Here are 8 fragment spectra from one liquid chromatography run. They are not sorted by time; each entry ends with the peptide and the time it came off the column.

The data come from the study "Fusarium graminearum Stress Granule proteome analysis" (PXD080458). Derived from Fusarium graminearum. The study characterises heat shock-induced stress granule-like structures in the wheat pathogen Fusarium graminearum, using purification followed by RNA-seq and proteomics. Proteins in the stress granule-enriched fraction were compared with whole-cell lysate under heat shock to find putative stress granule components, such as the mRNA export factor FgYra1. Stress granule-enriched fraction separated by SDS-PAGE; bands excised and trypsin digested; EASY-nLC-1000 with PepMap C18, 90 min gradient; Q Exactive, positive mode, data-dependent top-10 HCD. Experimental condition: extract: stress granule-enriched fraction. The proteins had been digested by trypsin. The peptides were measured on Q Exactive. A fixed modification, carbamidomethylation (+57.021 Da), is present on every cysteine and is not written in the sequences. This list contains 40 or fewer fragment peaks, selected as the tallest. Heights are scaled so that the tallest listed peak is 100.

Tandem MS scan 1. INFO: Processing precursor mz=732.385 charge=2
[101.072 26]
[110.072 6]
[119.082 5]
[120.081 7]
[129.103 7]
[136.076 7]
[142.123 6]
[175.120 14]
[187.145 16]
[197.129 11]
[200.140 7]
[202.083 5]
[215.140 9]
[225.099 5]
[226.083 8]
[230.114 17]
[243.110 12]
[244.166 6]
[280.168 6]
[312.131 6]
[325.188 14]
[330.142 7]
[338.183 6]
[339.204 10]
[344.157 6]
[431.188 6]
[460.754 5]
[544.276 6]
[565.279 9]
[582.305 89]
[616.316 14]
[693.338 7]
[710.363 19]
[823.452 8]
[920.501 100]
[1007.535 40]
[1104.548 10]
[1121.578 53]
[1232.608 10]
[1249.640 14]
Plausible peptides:
1) ITQNSPLQPFYR (prob. 99%)
Peak annotations:
[101.072 26] (imm(Q))
[110.072 6] (?)
[119.082 5] (?)
[120.081 7] (imm(F))
[129.103 7] (?)
[136.076 7] (imm(Y))
[142.123 6] (?)
[175.120 14] (y1)
[187.145 16] (a2)
[197.129 11] (b2-H2O)
[200.140 7] (?)
[202.083 5] (internal NS)
[215.140 9] (b2)
[225.099 5] (?)
[226.083 8] (?)
[230.114 17] (internal TQ)
[243.110 12] (internal QN)
[244.166 6] (?)
[280.168 6] (?)
[312.131 6] (internal QNS-H2O)
[325.188 14] (b3-H2O)
[330.142 7] (internal QNS)
[338.183 6] (y2)
[339.204 10] (internal PLQ)
[344.157 6] (internal TQN)
[431.188 6] (internal TQNS)
[460.754 5] (y7++)
[544.276 6] (b5)
[565.279 9] (y4-NH3)
[582.305 89] (y4)
[616.316 14] (y10-H2O++)
[693.338 7] (y5-NH3)
[710.363 19] (y5)
[823.452 8] (y6)
[920.501 100] (y7)
[1007.535 40] (y8)
[1104.548 10] (y9-NH3)
[1121.578 53] (y9)
[1232.608 10] (y10-NH3)
[1249.640 14] (y10)
Elution time: 42.4 minutes

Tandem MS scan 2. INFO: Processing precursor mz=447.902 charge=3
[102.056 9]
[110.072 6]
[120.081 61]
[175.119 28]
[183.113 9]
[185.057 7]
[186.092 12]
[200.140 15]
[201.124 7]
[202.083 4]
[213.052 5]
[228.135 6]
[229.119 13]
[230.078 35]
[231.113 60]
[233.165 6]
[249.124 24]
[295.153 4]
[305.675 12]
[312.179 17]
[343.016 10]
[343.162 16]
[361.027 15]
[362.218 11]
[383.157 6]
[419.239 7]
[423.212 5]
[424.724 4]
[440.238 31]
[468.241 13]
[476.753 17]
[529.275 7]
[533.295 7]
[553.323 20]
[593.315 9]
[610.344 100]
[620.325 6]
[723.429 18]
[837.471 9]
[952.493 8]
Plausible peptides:
1) EFLDNLGLQHR (prob. 99%)
Peak annotations:
[102.056 9] (a1)
[110.072 6] (imm(H))
[120.081 61] (imm(F))
[175.119 28] (y1)
[183.113 9] (?)
[185.057 7] (?)
[186.092 12] (?)
[200.140 15] (internal NL-CO)
[201.124 7] (internal LD-CO)
[202.083 4] (internal DN-CO)
[213.052 5] (?)
[228.135 6] (internal NL)
[229.119 13] (internal LD)
[230.078 35] (internal DN)
[231.113 60] (?)
[233.165 6] (?)
[249.124 24] (a2)
[295.153 4] (y2-NH3)
[305.675 12] (y5++)
[312.179 17] (y2)
[343.016 10] (?)
[343.162 16] (internal LDN)
[361.027 15] (?)
[362.218 11] (y6++)
[383.157 6] (?)
[419.239 7] (y7++)
[423.212 5] (y3-NH3)
[424.724 4] (?)
[440.238 31] (y3)
[468.241 13] (y8-NH3++)
[476.753 17] (y8++)
[529.275 7] (?)
[533.295 7] (y9++)
[553.323 20] (y4)
[593.315 9] (y5-NH3)
[610.344 100] (y5)
[620.325 6] (?)
[723.429 18] (y6)
[837.471 9] (y7)
[952.493 8] (y8)
Elution time: 42.6 minutes

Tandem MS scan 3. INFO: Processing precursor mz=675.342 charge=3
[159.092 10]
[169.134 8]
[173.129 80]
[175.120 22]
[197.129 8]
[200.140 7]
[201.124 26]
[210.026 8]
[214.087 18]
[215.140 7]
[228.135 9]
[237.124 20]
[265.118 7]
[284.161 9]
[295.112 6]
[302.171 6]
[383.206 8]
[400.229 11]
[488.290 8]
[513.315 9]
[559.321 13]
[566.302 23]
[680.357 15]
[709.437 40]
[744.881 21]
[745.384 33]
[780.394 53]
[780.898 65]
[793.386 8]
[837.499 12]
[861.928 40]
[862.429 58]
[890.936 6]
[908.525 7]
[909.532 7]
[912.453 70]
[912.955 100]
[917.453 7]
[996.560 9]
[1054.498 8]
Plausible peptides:
1) SLTYAELDRETWALAER (prob. 99%)
Peak annotations:
[159.092 10] (imm(W))
[169.134 8] (?)
[173.129 80] (a2)
[175.120 22] (y1)
[197.129 8] (internal LT-H2O)
[200.140 7] (?)
[201.124 26] (b2)
[210.026 8] (?)
[214.087 18] (?)
[215.140 7] (internal LT)
[228.135 9] (?)
[237.124 20] (internal TY-CO)
[265.118 7] (internal TY)
[284.161 9] (b3-H2O)
[295.112 6] (?)
[302.171 6] (b3)
[383.206 8] (?)
[400.229 11] (?)
[488.290 8] (y4)
[513.315 9] (?)
[559.321 13] (y5)
[566.302 23] (y9++)
[680.357 15] (y11++)
[709.437 40] (?)
[744.881 21] (y12++)
[745.384 33] (y12++ iso1)
[780.394 53] (y13++)
[780.898 65] (y13++ iso1)
[793.386 8] (?)
[837.499 12] (?)
[861.928 40] (y14++)
[862.429 58] (y14++ iso1)
[890.936 6] (?)
[908.525 7] (?)
[909.532 7] (?)
[912.453 70] (y15++)
[912.955 100] (y15++ iso1)
[917.453 7] (?)
[996.560 9] (?)
[1054.498 8] (?)
Elution time: 50.5 minutes

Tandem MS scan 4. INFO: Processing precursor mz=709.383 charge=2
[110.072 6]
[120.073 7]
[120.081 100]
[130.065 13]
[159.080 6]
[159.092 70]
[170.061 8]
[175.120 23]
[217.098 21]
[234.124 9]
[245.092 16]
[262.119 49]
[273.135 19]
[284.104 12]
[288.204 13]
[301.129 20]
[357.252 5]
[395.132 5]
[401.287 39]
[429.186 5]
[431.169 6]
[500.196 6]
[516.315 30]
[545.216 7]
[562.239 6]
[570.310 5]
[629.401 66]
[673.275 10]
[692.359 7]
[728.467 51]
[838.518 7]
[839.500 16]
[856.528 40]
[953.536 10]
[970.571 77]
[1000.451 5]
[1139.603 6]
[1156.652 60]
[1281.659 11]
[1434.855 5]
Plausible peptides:
1) FNWNQVLDILR (prob. 99%)
Peak annotations:
[110.072 6] (?)
[120.073 7] (?)
[120.081 100] (imm(F))
[130.065 13] (?)
[159.080 6] (?)
[159.092 70] (imm(W))
[170.061 8] (?)
[175.120 23] (y1)
[217.098 21] (?)
[234.124 9] (a2)
[245.092 16] (b2-NH3)
[262.119 49] (b2)
[273.135 19] (internal NW-CO)
[284.104 12] (?)
[288.204 13] (y2)
[301.129 20] (internal NW)
[357.252 5] (?)
[395.132 5] (?)
[401.287 39] (y3)
[429.186 5] (internal WNQ)
[431.169 6] (b3-NH3)
[500.196 6] (?)
[516.315 30] (y4)
[545.216 7] (b4-NH3)
[562.239 6] (b4)
[570.310 5] (y9-NH3++)
[629.401 66] (y5)
[673.275 10] (b5-NH3)
[692.359 7] (?)
[728.467 51] (y6)
[838.518 7] (y7-H2O)
[839.500 16] (y7-NH3)
[856.528 40] (y7)
[953.536 10] (y8-NH3)
[970.571 77] (y8)
[1000.451 5] (b8-NH3)
[1139.603 6] (?)
[1156.652 60] (y9)
[1281.659 11] (?)
[1434.855 5] (?)
Elution time: 72.0 minutes

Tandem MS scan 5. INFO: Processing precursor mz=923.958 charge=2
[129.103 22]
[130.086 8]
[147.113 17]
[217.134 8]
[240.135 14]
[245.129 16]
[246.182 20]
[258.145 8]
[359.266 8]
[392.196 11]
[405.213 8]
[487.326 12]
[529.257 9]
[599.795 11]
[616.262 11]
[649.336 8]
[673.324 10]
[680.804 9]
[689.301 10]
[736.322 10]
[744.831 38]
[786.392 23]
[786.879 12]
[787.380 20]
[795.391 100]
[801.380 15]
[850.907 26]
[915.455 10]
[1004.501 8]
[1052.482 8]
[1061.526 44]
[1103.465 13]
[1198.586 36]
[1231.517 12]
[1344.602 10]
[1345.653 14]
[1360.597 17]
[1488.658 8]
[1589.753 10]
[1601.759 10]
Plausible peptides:
1) KEPFFHGNSNSDQLVK (prob. 99%)
Peak annotations:
[129.103 22] (y1-H2O)
[130.086 8] (y1-NH3)
[147.113 17] (y1)
[217.134 8] (internal PF-CO)
[240.135 14] (b2-H2O)
[245.129 16] (internal PF)
[246.182 20] (y2)
[258.145 8] (b2)
[359.266 8] (y3)
[392.196 11] (internal PFF)
[405.213 8] (?)
[487.326 12] (y4)
[529.257 9] (internal PFFH)
[599.795 11] (y11++)
[616.262 11] (?)
[649.336 8] (b5)
[673.324 10] (y12++)
[680.804 9] (b12++)
[689.301 10] (?)
[736.322 10] (b13-NH3++)
[744.831 38] (b13++)
[786.392 23] (b6)
[786.879 12] (y14-NH3++)
[787.380 20] (y14-NH3++ iso1)
[795.391 100] (y14++)
[801.380 15] (b14++)
[850.907 26] (b15++)
[915.455 10] (precursor-NH3++)
[1004.501 8] (y9)
[1052.482 8] (?)
[1061.526 44] (y10)
[1103.465 13] (?)
[1198.586 36] (y11)
[1231.517 12] (?)
[1344.602 10] (?)
[1345.653 14] (y12)
[1360.597 17] (b12)
[1488.658 8] (b13)
[1589.753 10] (?)
[1601.759 10] (?)
Elution time: 28.6 minutes

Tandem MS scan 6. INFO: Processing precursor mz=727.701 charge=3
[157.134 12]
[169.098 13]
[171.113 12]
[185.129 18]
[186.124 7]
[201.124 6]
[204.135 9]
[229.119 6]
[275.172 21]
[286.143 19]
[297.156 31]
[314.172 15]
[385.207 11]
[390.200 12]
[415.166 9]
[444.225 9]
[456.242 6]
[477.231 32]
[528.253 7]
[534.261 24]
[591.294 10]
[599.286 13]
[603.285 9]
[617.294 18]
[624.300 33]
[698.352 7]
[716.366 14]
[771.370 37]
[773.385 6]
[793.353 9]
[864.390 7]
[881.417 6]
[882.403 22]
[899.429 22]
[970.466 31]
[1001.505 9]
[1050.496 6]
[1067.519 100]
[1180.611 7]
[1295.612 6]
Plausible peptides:
1) LAEMTAVGLDLPAQFFSDAGK (prob. 99%)
Peak annotations:
[157.134 12] (a2)
[169.098 13] (internal PA)
[171.113 12] (internal AV)
[185.129 18] (b2)
[186.124 7] (y2-H2O)
[201.124 6] (internal LD-CO)
[204.135 9] (y2)
[229.119 6] (internal LD)
[275.172 21] (y3)
[286.143 19] (internal GLD)
[297.156 31] (internal PAQ)
[314.172 15] (b3)
[385.207 11] (internal VGLD)
[390.200 12] (y4)
[415.166 9] (?)
[444.225 9] (internal PAQF)
[456.242 6] (?)
[477.231 32] (y5)
[528.253 7] (b5-H2O)
[534.261 24] (y10++)
[591.294 10] (internal PAQFF)
[599.286 13] (b6-H2O)
[603.285 9] (?)
[617.294 18] (b6)
[624.300 33] (y6)
[698.352 7] (b7-H2O)
[716.366 14] (b7)
[771.370 37] (y7)
[773.385 6] (b8)
[793.353 9] (?)
[864.390 7] (?)
[881.417 6] (y8-H2O)
[882.403 22] (y8-NH3)
[899.429 22] (y8)
[970.466 31] (y9)
[1001.505 9] (b10)
[1050.496 6] (y10-NH3)
[1067.519 100] (y10)
[1180.611 7] (y11)
[1295.612 6] (?)
Elution time: 68.3 minutes

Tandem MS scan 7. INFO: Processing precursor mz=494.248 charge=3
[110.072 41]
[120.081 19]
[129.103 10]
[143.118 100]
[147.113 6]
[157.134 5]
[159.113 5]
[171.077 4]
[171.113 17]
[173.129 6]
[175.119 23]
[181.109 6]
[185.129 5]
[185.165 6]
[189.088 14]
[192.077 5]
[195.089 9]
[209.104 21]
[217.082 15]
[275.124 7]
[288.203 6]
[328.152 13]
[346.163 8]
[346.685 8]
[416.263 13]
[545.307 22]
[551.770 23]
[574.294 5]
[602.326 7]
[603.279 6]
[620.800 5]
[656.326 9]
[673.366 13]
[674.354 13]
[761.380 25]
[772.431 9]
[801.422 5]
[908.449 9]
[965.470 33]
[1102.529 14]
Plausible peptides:
1) GIAHHGFSEEQIR (prob. 99%)
Peak annotations:
[110.072 41] (imm(H))
[120.081 19] (imm(F))
[129.103 10] (?)
[143.118 100] (a2)
[147.113 6] (?)
[157.134 5] (internal IA-CO)
[159.113 5] (?)
[171.077 4] (?)
[171.113 17] (b2)
[173.129 6] (?)
[175.119 23] (y1)
[181.109 6] (internal AH-CO)
[185.129 5] (internal IA)
[185.165 6] (?)
[189.088 14] (internal SE-CO)
[192.077 5] (?)
[195.089 9] (internal HG)
[209.104 21] (internal AH)
[217.082 15] (internal SE)
[275.124 7] (internal HH)
[288.203 6] (y2)
[328.152 13] (?)
[346.163 8] (internal AHH)
[346.685 8] (?)
[416.263 13] (y3)
[545.307 22] (y4)
[551.770 23] (y9++)
[574.294 5] (?)
[602.326 7] (?)
[603.279 6] (?)
[620.800 5] (?)
[656.326 9] (?)
[673.366 13] (?)
[674.354 13] (y5)
[761.380 25] (y6)
[772.431 9] (?)
[801.422 5] (?)
[908.449 9] (y7)
[965.470 33] (y8)
[1102.529 14] (y9)
Elution time: 21.5 minutes

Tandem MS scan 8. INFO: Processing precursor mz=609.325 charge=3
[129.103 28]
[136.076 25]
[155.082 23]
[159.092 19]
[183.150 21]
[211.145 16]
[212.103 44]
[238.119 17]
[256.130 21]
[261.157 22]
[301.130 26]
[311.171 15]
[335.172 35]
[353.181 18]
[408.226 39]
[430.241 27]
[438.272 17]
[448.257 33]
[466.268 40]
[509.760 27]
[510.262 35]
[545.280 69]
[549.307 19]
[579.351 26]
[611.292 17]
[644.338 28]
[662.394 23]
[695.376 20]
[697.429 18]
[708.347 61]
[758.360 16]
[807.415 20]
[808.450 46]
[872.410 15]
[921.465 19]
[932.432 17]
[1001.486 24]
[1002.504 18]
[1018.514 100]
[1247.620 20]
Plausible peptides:
1) LPGPTITQPNVYHFNK (prob. 99%)
Peak annotations:
[129.103 28] (y1-H2O)
[136.076 25] (imm(Y))
[155.082 23] (internal PG)
[159.092 19] (?)
[183.150 21] (a2)
[211.145 16] (b2)
[212.103 44] (internal PN)
[238.119 17] (internal GPT-H2O)
[256.130 21] (internal GPT)
[261.157 22] (y2)
[301.130 26] (internal YH)
[311.171 15] (internal PNV)
[335.172 35] (?)
[353.181 18] (internal PGPT)
[408.226 39] (y3)
[430.241 27] (?)
[438.272 17] (a5)
[448.257 33] (b5-H2O)
[466.268 40] (b5)
[509.760 27] (y8++)
[510.262 35] (?)
[545.280 69] (y4)
[549.307 19] (?)
[579.351 26] (b6)
[611.292 17] (internal PNVYH)
[644.338 28] (?)
[662.394 23] (b7-H2O)
[695.376 20] (?)
[697.429 18] (?)
[708.347 61] (y5)
[758.360 16] (internal PNVYHF)
[807.415 20] (y6)
[808.450 46] (?)
[872.410 15] (?)
[921.465 19] (y7)
[932.432 17] (?)
[1001.486 24] (y8-NH3)
[1002.504 18] (?)
[1018.514 100] (y8)
[1247.620 20] (y10)
Elution time: 40.0 minutes